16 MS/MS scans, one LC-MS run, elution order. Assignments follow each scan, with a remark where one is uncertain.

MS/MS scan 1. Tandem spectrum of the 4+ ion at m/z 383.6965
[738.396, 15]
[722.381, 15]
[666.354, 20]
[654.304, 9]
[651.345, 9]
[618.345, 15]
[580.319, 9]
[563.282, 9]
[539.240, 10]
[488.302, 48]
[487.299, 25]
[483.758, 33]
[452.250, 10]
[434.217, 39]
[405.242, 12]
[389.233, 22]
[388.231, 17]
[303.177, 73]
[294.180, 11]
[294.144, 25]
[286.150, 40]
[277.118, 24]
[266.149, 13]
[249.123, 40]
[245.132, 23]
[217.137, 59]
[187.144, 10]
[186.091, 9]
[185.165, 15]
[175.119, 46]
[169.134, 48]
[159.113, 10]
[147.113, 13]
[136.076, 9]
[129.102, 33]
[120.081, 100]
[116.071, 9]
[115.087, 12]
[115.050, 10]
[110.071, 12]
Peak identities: 175.12 y(1)+ | 303.18 y(2)+ | 434.22 y(3)+ | 294.14 y(9)++++ | 245.13 b(2)+ | 738.40 b(6)+ | 483.76 b(8)++ | 286.15 y(2)-NH3+ | 217.14 a(2)+ | 110.07 immonium H
Candidates, best first:
* LMIKDHVEMMQR via the M+1 peak 99%
Order not shown by the fragments: L1-M2, K4-H6, V7-E8

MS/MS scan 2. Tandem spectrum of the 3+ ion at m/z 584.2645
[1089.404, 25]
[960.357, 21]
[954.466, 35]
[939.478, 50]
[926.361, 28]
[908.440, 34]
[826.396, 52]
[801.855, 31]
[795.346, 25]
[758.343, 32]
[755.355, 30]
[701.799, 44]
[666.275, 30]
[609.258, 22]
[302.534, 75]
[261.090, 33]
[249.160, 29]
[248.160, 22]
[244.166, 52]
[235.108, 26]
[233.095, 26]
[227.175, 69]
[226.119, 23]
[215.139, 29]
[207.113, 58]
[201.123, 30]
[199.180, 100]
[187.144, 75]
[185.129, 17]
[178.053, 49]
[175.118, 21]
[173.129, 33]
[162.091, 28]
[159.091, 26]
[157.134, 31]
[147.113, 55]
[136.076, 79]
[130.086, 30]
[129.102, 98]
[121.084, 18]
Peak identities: 147.11 y(1)+ | 248.16 y(2)+ | 960.36 y(7)+ | 1089.40 y(8)+ | 609.26 y(9)++ | 666.28 y(10)++ | 701.80 y(11)++ | 758.34 y(12)++ | 801.86 y(13)++ | 235.11 b(2)+ | 129.10 y(1)-H2O+ | 130.09 y(1)-NH3+ | 207.11 a(2)+
Candidates, best first:
* FSLANKEC[Carbamidomethyl]C[Carbamidomethyl]MNFTK via the M+1 peak 99%
Order not shown by the fragments: C8-F12

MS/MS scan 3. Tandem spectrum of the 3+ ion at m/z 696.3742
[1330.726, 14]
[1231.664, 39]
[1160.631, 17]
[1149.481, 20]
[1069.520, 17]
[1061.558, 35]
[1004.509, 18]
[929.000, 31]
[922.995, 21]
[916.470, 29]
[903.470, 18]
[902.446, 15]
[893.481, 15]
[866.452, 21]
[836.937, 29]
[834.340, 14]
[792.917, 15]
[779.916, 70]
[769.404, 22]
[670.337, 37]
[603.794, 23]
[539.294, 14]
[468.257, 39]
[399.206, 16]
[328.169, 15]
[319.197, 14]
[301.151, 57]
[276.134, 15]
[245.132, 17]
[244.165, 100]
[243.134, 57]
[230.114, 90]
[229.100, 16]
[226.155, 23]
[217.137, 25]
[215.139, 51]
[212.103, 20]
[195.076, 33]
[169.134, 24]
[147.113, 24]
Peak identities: 147.11 y(1)+ | 319.20 y(3)+ | 1061.56 y(10)+ | 1160.63 y(11)+ | 1231.66 y(12)+ | 1330.73 y(13)+ | 779.92 y(15)++ | 836.94 y(16)++ | 893.48 y(17)++ | 929.00 y(18)++ | 230.11 b(2)+ | 301.15 b(3)+ | 212.10 b(2)-H2O+ | 328.17 internal PMV | 399.21 internal PMVA
Candidates, best first:
* TQALNPMVAVSADKNNITAK via the M+1 peak 99%
Order not shown by the fragments: T1-Q2, P6-M7, S11-I17, T18-A19

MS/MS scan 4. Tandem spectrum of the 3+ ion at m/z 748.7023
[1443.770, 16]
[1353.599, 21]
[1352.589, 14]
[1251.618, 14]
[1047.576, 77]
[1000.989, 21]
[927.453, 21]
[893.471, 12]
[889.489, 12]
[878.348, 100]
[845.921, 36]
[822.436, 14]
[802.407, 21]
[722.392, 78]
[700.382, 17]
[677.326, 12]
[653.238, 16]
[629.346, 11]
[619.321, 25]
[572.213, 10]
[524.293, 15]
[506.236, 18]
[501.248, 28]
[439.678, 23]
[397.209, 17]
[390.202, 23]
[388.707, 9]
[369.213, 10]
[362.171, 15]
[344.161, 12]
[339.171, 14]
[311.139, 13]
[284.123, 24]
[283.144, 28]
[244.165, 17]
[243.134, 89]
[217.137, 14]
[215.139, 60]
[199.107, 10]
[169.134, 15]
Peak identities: 244.17 y(2)+ | 501.25 y(4)+ | 629.35 y(5)+ | 700.38 y(6)+ | 1047.58 y(9)+ | 524.29 y(9)++ | 1443.77 y(13)+ | 722.39 y(13)++ | 802.41 y(14)++ | 845.92 y(15)++ | 927.45 y(16)++ | 1000.99 y(17)++ | 243.13 b(2)+ | 390.20 b(3)+ | 215.14 a(2)+ | 283.14 internal FY-CO | 284.12 internal PGE | 311.14 internal FY | 397.21 internal PGEI
Candidates, best first:
* LEFYSC[Carbamidomethyl]PGEIPHLAKPC[Carbamidomethyl]PK via the M+1 peak 99%
Order not shown by the fragments: L1-E2, P7-I10, P11-L13, P16-C17, P18-K19

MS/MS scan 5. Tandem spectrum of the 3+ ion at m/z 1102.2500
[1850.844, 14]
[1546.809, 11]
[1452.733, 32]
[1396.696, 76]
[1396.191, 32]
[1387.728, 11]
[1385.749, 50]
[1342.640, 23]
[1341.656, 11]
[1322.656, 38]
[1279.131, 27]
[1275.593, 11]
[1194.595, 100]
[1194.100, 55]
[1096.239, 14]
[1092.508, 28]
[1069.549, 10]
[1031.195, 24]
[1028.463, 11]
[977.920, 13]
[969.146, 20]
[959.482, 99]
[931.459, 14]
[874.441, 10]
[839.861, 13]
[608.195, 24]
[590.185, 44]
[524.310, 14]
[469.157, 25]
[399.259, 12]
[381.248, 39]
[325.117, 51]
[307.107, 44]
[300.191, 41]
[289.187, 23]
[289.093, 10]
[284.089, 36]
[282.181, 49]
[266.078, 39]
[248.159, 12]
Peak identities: 289.19 y(3)+ | 1396.70 y(12)+ | 959.48 y(16)++ | 1194.10 y(20)++ | 1279.13 y(22)++ | 1322.66 y(23)++ | 1396.19 y(24)++ | 1452.73 y(25)++ | 300.19 b(3)+ | 399.26 b(4)+ | 1385.75 b(13)+ | 282.18 b(3)-H2O+ | 381.25 b(4)-H2O+ | 1194.60 y(20)++ 13C
Candidates, best first:
* VLSVLFSGLPEKDPMRHEVYC[Carbamidomethyl]TQLTIAAK via the M+2 peak 90%
Order not shown by the fragments: V1-S3, G8-L9, P10-D13, P14-H17, E18-I26, A27-K29

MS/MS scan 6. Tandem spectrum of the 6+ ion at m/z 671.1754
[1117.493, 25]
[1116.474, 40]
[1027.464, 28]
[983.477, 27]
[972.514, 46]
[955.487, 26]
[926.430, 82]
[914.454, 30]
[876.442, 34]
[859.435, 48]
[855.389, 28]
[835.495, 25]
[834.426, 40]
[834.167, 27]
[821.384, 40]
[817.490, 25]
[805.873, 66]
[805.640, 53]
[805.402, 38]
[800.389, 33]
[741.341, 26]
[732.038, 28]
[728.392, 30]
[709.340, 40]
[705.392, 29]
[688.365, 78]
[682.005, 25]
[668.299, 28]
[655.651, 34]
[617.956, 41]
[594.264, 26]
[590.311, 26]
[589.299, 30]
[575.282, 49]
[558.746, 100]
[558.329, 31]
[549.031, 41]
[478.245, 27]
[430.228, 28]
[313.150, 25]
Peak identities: 430.23 y(4)+ | 558.33 y(5)+ | 705.39 y(6)+ | 955.49 y(8)+ | 478.25 y(8)++ | 709.34 y(12)++ | 926.43 y(16)++ | 617.96 y(16)+++ | 655.65 y(17)+++ | 589.30 b(5)+ | 688.37 b(6)+ | 914.45 b(17)++ | 313.15 internal PQS | 575.28 internal PQSYV
Candidates, best first:
* IPQSYVIATSTHIDVSDVKLPEHAFADESYFKGEPK via the M+3 peak 90%
Order not shown by the fragments: I1-Y5, I7-D17, V18-K19, P21-A24, F25-E28, S29-Y30, G33-K36

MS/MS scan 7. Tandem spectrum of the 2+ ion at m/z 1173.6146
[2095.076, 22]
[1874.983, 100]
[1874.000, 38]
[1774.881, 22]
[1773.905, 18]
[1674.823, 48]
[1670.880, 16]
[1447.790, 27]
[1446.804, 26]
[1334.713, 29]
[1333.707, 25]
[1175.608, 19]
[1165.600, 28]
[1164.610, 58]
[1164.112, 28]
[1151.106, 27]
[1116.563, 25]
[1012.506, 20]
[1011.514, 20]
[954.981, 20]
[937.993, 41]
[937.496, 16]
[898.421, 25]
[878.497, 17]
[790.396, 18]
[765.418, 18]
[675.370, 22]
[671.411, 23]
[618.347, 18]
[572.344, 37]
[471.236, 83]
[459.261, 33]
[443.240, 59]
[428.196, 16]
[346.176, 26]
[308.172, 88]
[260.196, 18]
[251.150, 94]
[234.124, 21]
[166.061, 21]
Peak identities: 260.20 y(2)+ | 618.35 y(6)+ | 765.42 y(7)+ | 878.50 y(8)+ | 1333.71 y(13)+ | 1446.80 y(14)+ | 1874.00 y(18)+ | 937.50 y(18)++ | 251.15 b(2)+ | 308.17 b(3)+ | 471.24 b(4)+ | 898.42 b(8)+ | 1011.51 b(9)+ | 790.40 b(15)++ | 443.24 a(4)+ | 1164.11 parent-NH3++ | 428.20 internal PC[Carbamidomethyl]GI | 937.99 y(18)++ 13C | 1164.61 parent-NH3++ 13C | 1334.71 y(13)+ 13C
Candidates, best first:
* IHGYPC[Carbamidomethyl]GIIANNGVLFSEAALK via the M+2 peak 85%
* none of these 15%
Order not shown by the fragments: I1-H2, P5-I8, A10-V14, S17-A20, L21-K22

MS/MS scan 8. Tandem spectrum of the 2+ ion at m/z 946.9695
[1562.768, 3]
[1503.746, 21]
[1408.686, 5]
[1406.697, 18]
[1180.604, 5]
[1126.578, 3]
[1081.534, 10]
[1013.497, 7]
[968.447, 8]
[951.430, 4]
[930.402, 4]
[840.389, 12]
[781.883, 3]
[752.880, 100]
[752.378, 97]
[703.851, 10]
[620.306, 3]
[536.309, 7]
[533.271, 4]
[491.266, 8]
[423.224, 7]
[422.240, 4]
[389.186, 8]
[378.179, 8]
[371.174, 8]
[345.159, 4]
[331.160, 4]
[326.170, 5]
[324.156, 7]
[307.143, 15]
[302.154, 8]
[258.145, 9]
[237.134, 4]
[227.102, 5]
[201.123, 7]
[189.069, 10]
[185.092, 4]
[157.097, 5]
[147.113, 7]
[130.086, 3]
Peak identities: 147.11 y(1)+ | 307.14 y(2)+ | 378.18 y(3)+ | 491.27 y(4)+ | 620.31 y(5)+ | 840.39 y(7)+ | 968.45 y(8)+ | 1081.53 y(9)+ | 1180.60 y(10)+ | 1406.70 y(12)+ | 703.85 y(12)++ | 1503.75 y(13)+ | 752.38 y(13)++ | 189.07 b(2)+ | 302.15 b(3)+ | 389.19 b(4)+ | 130.09 y(1)-NH3+ | 951.43 y(8)-NH3+ | 371.17 b(4)-H2O+ | 157.10 internal SP-CO | 185.09 internal SP | 201.12 internal LS | 227.10 internal PE | 258.15 internal GLS | 324.16 internal PPE | 326.17 internal PEV | 345.16 internal LAC[Carbamidomethyl] | 423.22 internal PPEV | 536.31 internal PPEVI | 752.88 y(13)++ 13C
Candidates, best first:
* MGLSPPEVIQGYELAC[Carbamidomethyl]K via the M+1 peak 99%
Order not shown by the fragments: M1-G2, P6-E7, G11-Y12

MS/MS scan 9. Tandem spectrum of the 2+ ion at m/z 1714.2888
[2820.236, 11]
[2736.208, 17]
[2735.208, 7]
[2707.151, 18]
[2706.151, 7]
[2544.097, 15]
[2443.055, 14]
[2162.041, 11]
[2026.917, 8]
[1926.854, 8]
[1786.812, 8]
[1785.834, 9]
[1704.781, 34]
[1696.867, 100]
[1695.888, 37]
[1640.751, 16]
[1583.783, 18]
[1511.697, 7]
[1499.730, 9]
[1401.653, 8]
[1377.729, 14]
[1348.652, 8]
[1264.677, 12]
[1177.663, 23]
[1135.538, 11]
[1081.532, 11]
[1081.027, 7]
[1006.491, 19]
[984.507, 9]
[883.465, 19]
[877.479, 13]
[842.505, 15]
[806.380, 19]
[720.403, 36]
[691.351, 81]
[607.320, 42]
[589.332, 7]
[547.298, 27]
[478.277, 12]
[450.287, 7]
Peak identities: 547.30 y(5)+ | 691.35 y(7)+ | 806.38 y(8)+ | 1006.49 y(10)+ | 1135.54 y(11)+ | 1348.65 y(13)+ | 1511.70 y(14)+ | 1640.75 y(15)+ | 2443.06 y(23)+ | 2544.10 y(24)+ | 2707.15 y(25)+ | 2820.24 y(26)+ | 478.28 b(4)+ | 607.32 b(5)+ | 720.40 b(6)+ | 883.47 b(7)+ | 984.51 b(8)+ | 1499.73 b(13)+ | 1786.81 b(16)+ | 2736.21 b(24)+ | 1704.78 parent-H2O++
Candidates, best first:
* LNLHEIYTGTEEVN[Deamidated]GDEYNVESIDGSPGAFR via the M+1 peak 90%
Order not shown by the fragments: L1-H4, G9-V13, N14-D16, N19-V20, S22-I23, G25-S26, P27-R31

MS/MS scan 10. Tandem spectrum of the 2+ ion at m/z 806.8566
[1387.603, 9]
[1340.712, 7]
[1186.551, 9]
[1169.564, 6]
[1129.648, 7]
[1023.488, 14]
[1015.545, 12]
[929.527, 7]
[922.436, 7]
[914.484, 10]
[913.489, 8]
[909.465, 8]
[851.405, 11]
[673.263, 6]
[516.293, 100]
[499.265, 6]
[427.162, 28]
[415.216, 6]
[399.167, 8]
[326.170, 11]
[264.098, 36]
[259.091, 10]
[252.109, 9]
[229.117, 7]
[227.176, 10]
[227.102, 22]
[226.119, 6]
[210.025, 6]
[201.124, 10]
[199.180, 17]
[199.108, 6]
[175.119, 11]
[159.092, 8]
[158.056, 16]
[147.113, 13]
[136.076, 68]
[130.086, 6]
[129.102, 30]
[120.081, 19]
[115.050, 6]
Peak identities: 175.12 y(1)+ | 516.29 y(4)+ | 851.41 y(7)+ | 922.44 y(8)+ | 1023.49 y(9)+ | 1186.55 y(10)+ | 264.10 b(2)+ | 427.16 b(3)+ | 499.27 y(4)-NH3+ | 673.26 b(5)-H2O+ | 399.17 a(3)+ | 120.08 immonium F | 136.08 immonium Y
Candidates, best first:
* [Carbamyl]-GYYYTAGYDPPFR 85%
* none of these 15%
Order not shown by the fragments: G1-Y2, G7-D9, P10-F12

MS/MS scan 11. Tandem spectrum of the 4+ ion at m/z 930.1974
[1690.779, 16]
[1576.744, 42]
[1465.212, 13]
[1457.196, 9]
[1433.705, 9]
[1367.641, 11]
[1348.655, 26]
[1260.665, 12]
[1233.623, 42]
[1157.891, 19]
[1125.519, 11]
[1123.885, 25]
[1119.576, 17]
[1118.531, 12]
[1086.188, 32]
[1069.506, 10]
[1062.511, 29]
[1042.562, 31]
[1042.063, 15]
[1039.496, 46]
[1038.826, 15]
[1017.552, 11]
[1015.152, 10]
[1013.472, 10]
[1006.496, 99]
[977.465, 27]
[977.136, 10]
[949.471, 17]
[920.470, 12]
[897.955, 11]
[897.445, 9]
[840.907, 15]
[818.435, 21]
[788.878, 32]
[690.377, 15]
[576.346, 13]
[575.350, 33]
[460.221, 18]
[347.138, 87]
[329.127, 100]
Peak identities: 575.35 y(5)+ | 690.38 y(6)+ | 818.44 y(7)+ | 949.47 y(8)+ | 1006.50 y(9)+ | 1119.58 y(10)+ | 1233.62 y(11)+ | 1348.66 y(12)+ | 1576.74 y(14)+ | 788.88 y(14)++ | 1690.78 y(15)+ | 1465.21 y(25)++ | 977.14 y(25)+++ | 1015.15 y(26)+++ | 1038.83 y(27)+++ | 1062.51 y(28)+++ | 1086.19 y(29)+++ | 1123.89 y(30)+++ | 347.14 b(3)+ | 460.22 b(4)+ | 1039.50 y(18)-NH3++ | 329.13 b(3)-H2O+ | 977.47 y(25)+++ 13C
Candidates, best first:
* C[Carbamidomethyl]SVLAAANPVFGRYDEFKNPMDNIGMQDSLLSR via the M+2 peak 90%
* C[Carbamidomethyl]SVLAAAN[Deamidated]PVFGRYDEFKNPMDNIGMQDSLLSR via the M+1 peak 5%
The 1 Da shift has two readings: isotope or deamidation.
Order not shown by the fragments: C1-V3, P9-K18, P20-M21, S29-R33

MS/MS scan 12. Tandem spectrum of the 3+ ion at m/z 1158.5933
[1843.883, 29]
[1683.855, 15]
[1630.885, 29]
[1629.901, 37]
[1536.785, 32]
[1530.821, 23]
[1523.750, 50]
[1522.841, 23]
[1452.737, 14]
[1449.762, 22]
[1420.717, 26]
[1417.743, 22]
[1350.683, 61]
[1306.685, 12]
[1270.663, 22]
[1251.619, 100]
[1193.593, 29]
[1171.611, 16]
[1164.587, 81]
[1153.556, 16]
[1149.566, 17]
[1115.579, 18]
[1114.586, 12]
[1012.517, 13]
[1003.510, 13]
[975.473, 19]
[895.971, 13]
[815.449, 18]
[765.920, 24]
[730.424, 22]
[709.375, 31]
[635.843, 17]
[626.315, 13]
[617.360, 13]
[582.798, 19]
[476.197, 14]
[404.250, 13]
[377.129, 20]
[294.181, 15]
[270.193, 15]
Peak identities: 404.25 y(3)+ | 617.36 y(5)+ | 1164.59 y(10)+ | 582.80 y(10)++ | 1251.62 y(11)+ | 626.32 y(11)++ | 1350.68 y(12)+ | 1449.76 y(13)+ | 1536.79 y(14)+ | 1683.86 y(15)+ | 1843.88 y(16)+ | 270.19 b(2)+ | 730.42 b(6)+ | 1171.61 b(10)+ | 1270.66 b(11)+ | 635.84 b(11)++ | 1417.74 b(12)+ | 709.38 b(12)++ | 1530.82 b(13)+ | 765.92 b(13)++ | 1629.90 b(14)+ | 815.45 b(14)++ | 1012.52 b(17)++ | 1003.51 b(17)-H2O++
Candidates, best first:
* LRPLSYPQTDVFLVC[Carbamidomethyl]FSVVSPSSFENVKEK via the M+1 peak 99%
Order not shown by the fragments: L1-R2, P3-Y6, P7-D10, P21-E25, N26-V27, K28-K30

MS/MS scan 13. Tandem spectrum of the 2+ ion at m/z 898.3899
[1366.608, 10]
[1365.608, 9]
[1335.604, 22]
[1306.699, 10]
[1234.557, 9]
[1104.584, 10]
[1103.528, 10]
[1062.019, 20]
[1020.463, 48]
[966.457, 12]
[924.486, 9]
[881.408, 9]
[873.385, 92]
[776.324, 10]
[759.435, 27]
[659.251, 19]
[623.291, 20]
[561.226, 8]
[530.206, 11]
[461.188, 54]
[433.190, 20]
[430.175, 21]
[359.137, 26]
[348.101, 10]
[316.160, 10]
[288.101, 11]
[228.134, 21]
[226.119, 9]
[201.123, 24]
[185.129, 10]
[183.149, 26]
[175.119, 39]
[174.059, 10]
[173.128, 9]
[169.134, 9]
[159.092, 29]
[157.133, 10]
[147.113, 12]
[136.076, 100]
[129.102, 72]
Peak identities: 175.12 y(1)+ | 873.39 y(7)+ | 1335.60 y(11)+ | 348.10 b(3)+ | 461.19 b(4)+ | 776.32 b(7)+ | 1020.46 b(9)+ | 530.21 b(5)-H2O+ | 659.25 b(6)-H2O+ | 433.19 a(4)+
Candidates, best first:
* C[Pyro-carbamidomethyl]GFISEVFPHDDFSR 40%
* none of these 60%

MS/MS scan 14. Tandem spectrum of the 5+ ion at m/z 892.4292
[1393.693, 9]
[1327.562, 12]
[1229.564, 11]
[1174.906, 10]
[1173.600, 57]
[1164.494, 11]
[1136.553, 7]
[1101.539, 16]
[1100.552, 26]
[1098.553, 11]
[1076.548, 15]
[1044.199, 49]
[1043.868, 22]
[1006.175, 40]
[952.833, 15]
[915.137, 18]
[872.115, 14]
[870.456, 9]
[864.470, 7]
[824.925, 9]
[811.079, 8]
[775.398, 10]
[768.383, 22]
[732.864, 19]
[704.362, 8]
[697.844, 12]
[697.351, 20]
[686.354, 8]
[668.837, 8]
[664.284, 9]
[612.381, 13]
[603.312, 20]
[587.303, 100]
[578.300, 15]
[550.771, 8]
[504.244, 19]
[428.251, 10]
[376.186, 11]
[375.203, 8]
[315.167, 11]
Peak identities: 612.38 y(5)+ | 864.47 y(7)+ | 1076.55 y(9)+ | 1173.60 y(10)+ | 587.30 y(10)++ | 668.84 y(11)++ | 1393.69 y(12)+ | 697.35 y(12)++ | 732.86 y(13)++ | 768.38 y(14)++ | 824.93 y(15)++ | 872.12 y(23)+++ | 915.14 y(24)+++ | 952.83 y(25)+++ | 1006.18 y(26)+++ | 1043.87 y(27)+++ | 375.20 b(3)+ | 504.24 b(4)+ | 603.31 b(5)+ | 704.36 b(6)+ | 775.40 b(7)+ | 1164.49 b(10)+ | 1327.56 b(11)+ | 578.30 y(10)-H2O++ | 686.35 b(6)-H2O+ | 376.19 internal FEV | 1044.20 y(27)+++ 13C
Candidates, best first:
* VQFEVTAC[Carbamidomethyl]DNYLC[Carbamidomethyl]LEALSLRDYFLAAGYPPDHDKHTVK via the M+2 peak 95%
Order not shown by the fragments: V1-F3, C8-N10, A16-F23, P30-D31, H32-D33, K34-K38

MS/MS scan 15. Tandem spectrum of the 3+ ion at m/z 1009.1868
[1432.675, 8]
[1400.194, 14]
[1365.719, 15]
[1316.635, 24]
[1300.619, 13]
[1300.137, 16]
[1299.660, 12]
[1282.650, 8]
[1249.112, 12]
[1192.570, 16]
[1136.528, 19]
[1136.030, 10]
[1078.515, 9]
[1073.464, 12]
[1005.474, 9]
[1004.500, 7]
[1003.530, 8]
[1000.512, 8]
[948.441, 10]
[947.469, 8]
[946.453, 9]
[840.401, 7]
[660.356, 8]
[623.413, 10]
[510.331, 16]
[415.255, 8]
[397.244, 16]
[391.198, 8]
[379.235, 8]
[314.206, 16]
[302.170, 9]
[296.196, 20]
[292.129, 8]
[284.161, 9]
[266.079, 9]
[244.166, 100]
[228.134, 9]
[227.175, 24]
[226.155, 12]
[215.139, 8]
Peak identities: 244.17 y(2)+ | 660.36 y(6)+ | 1004.50 y(9)+ | 1316.64 y(12)+ | 948.44 y(17)++ | 1078.52 y(19)++ | 1136.03 y(20)++ | 1192.57 y(21)++ | 1249.11 y(22)++ | 227.18 b(2)+ | 314.21 b(3)+ | 226.16 y(2)-H2O+ | 296.20 b(3)-H2O+ | 510.33 b(5)-H2O+ | 623.41 b(6)-H2O+ | 215.14 internal LT | 284.16 internal SLT-H2O | 302.17 internal SLT | 415.26 internal LSLT | 1136.53 y(20)++ 13C
Candidates, best first:
* LLSLTLLDFIAQHQDPSQTQDTLSDPK via the M+1 peak 90%
Order not shown by the fragments: L4-T5, F9-I10, A11-D15, P16-Q18, T19-D21, T22-D25, P26-K27

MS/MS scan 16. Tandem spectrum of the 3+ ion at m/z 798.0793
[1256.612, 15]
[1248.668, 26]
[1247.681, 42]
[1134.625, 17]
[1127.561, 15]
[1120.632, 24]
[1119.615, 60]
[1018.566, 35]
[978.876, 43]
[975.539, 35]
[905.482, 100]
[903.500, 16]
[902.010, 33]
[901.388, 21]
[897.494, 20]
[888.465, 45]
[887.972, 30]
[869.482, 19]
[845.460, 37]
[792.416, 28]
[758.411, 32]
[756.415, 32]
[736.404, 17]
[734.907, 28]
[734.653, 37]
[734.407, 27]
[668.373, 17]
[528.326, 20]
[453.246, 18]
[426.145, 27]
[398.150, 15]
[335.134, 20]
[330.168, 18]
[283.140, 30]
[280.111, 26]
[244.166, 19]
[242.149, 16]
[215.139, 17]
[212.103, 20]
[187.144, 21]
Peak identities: 244.17 y(2)+ | 528.33 y(4)+ | 758.41 y(6)+ | 905.48 y(7)+ | 453.25 y(7)++ | 1018.57 y(8)+ | 1119.62 y(9)+ | 1247.68 y(10)+ | 845.46 y(14)++ | 902.01 y(15)++ | 975.54 y(16)++ | 283.14 b(3)+ | 888.47 y(7)-NH3+ | 426.15 b(4)-NH3+ | 901.39 b(8)-H2O+ | 1127.56 b(10)-H2O+ | 187.14 internal LT-CO | 215.14 internal LT | 242.15 internal IQ | 330.17 internal LTD
Candidates, best first:
* QGPC[Carbamidomethyl]FLTDLIQTIFTEQRPK 75%
* none of these 25%

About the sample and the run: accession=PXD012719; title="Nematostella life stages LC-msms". This sample is of Nematostella vectensis origin. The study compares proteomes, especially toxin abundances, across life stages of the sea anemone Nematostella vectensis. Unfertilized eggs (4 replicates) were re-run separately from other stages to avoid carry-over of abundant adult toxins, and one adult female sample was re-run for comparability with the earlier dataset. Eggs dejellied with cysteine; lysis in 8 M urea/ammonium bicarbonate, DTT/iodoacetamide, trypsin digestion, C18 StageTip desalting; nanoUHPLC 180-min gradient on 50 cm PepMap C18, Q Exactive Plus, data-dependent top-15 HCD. The digest was prepared with trypsin. Fragmentation was done with HCD.